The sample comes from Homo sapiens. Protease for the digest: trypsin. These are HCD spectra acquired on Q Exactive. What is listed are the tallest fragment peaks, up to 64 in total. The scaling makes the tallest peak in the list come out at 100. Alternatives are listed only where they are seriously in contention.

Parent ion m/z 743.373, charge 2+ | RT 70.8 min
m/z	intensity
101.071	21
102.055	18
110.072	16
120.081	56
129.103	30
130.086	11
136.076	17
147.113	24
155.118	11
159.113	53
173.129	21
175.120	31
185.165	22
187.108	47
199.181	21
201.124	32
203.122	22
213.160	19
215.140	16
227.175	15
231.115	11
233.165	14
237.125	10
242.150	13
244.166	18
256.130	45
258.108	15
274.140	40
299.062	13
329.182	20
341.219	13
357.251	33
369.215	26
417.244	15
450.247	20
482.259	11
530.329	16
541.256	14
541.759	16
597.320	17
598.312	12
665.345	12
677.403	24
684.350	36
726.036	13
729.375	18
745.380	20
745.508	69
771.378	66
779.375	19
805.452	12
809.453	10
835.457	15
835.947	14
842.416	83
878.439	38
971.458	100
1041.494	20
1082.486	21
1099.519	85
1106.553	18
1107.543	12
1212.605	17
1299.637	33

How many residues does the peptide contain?
Number of residues: 13.

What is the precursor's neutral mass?
From (m/z − 1.00728) × 2 we get 1484.731 Da.

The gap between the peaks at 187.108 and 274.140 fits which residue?
Subtraction gives 87.032, which matches the residue mass of serine (S) (87.032).

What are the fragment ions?
175.120,y(1)
450.247,y(3)
597.320,y(4)
684.350,y(5)
771.378,y(6)
842.416,y(7)
971.458,y(8)
1099.519,y(9)
1212.605,y(10)
1299.637,y(11)
187.108,b(2)
274.140,b(3)
1082.486,y(9)-NH3
541.256,y(9)-H2O^2
256.130,b(3)-H2O
369.215,b(4)-H2O
159.113,a(2)
173.129,internal-SL-CO
201.124,internal-SL
242.150,internal-LQ
258.108,internal-QE
329.182,internal-SLQ
101.071,immonium Q
102.055,immonium E
120.081,immonium F
541.759,y(9)-H2O^2+i

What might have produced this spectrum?
1. SVSLQEASSFFQR (prob. 99%)

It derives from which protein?
Proline-rich protein 4 (PRR4, Q16378), residues 109 to 121.